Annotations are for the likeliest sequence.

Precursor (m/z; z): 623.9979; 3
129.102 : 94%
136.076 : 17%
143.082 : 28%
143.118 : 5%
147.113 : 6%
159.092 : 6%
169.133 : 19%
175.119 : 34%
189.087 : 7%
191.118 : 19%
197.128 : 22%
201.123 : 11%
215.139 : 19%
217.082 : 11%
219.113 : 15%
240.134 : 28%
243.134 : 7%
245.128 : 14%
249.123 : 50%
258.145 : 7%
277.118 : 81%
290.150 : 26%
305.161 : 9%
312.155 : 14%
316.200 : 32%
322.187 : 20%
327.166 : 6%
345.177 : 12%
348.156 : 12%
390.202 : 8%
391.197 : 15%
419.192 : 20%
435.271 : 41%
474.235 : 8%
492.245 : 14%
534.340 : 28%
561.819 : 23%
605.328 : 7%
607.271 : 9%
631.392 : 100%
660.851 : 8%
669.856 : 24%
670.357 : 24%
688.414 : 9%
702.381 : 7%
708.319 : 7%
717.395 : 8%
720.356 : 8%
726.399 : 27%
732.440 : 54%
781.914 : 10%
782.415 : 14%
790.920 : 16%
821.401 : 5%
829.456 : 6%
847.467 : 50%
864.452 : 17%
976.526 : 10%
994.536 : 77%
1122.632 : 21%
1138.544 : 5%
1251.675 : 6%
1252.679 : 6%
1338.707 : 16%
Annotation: y1 +R 175.119, y2 +F 322.187, y3 +I 435.271, y4 +V 534.340, y5 +P 631.392, y5^2 316.200, y6 +T 732.440, y7 +D 847.467, y8 +F 994.536, y9 +K 1122.632, y9^2 561.819, y10 +E 1251.675, y11 +S 1338.707, y11^2 669.856, y12^2 +I 726.399, y13^2 +E 790.920, y14^2 +F 864.452, b2 +AA 143.082, b3 +F 290.150, b4 +E 419.192, b10 1138.544, y2-17 305.161, y7-18 829.456, y8-18 976.526, y11-18^2 660.851, y12-18^2 717.395, y13-18^2 781.914, a4 391.197, int. PV-28 169.133, int. SE-28 189.087, int. AF-28 191.118, int. PV 197.128, int. IS 201.123, int. EI-28 215.139, int. SE 217.082, int. AF 219.113, int. EK-18 240.134, int. EI 243.134, int. FE-28 249.123, int. EK 258.145, int. FE 277.118, int. SEK-18 327.166, int. SEK 345.177, int. AFE 348.156, int. FEI 390.202, int. SEKF 492.245, y11^2 iso1 670.357, y13-18^2 iso1 782.415, y10 iso1 1252.679
First choice: AAFEISEKFDTPVIFR 0.99
Mods: none
Theoretical neutral mass: 1868.9672 Da
Intensity explained: 84%
Bonds covered: 14 of 15
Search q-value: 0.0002
From protein: Indolepyruvate oxidoreductase subunit IorA (Cthe_0613, A3DD19)
Residues: 165-180
Organism: Acetivibrio thermocellus
Observed mass: 1868.972 Da
Order not fixed by the main ion series: none

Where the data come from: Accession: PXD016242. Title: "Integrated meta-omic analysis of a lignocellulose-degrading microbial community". Conditions of this sample: organism: SEM1b microbial consortium (Ruminiclostridium thermocellum, Coprothermobacter proteolyticus, Methanothermobacter thermautotrophicus and others); material: cells from culture; medium: spruce cellulose medium; time: 23 h. Protein cleavage by trypsin. The spectra come from Q Exactive, and fragmentation was by HCD.